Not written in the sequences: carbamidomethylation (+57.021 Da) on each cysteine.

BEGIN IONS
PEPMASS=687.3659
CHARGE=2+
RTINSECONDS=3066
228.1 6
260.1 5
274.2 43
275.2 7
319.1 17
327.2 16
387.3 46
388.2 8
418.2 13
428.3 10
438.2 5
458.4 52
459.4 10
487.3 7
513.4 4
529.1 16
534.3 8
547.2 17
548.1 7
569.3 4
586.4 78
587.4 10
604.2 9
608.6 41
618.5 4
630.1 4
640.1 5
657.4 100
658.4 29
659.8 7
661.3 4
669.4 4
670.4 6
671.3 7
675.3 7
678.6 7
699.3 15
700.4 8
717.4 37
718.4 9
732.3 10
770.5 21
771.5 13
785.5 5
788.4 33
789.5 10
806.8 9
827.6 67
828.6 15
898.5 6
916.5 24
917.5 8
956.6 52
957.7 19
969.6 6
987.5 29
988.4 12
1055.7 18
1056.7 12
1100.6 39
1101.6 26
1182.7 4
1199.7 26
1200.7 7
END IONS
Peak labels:
- y2, 274.2
- y3, 387.3
- y4, 458.4
- y5, 586.4
- y6, 657.4
- y7, 770.5
- y8, 827.6
- y9, 956.6
- y10, 1055.7
- y11++, 608.6
- b3, 319.1
- b4, 418.2
- b5, 547.2
- b6, 604.2
- b7, 717.4
- b8, 788.4
- b9, 916.5
- b10, 987.5
- b11, 1100.6
- b12, 1199.7
- y5-NH3, 569.3
- b7-H2O, 699.3
- b9-H2O, 898.5
- b10-H2O, 969.6
- b12-NH3, 1182.7
- y3 iso1, 388.2
- y4 iso1, 459.4
- b5 iso1, 548.1
- y5 iso1, 587.4
- y6 iso1, 658.4
- b7-H2O iso1, 700.4
- b7 iso1, 718.4
- y7 iso1, 771.5
- b8 iso1, 789.5
- y8 iso1, 828.6
- b9 iso1, 917.5
- y9 iso1, 957.7
- b10 iso1, 988.4
- y10 iso1, 1056.7
- b11 iso1, 1101.6
- b12 iso1, 1200.7
Best match: SACVEGLAQAIVR
Estimated confidence: 99%
Calculated monoisotopic mass: 1372.7133 Da
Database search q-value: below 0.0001
Measured neutral mass: 1372.717 Da
Stretches of unproven order: S1-A2

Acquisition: Species sampled: Cutibacterium granulosum DSM 20700. Proteins were proteolysed with trypsin. Instrument = Orbitrap Fusion Lumos; fragmentation = CID. MS2 resolution: low (0.5 m/z tolerance).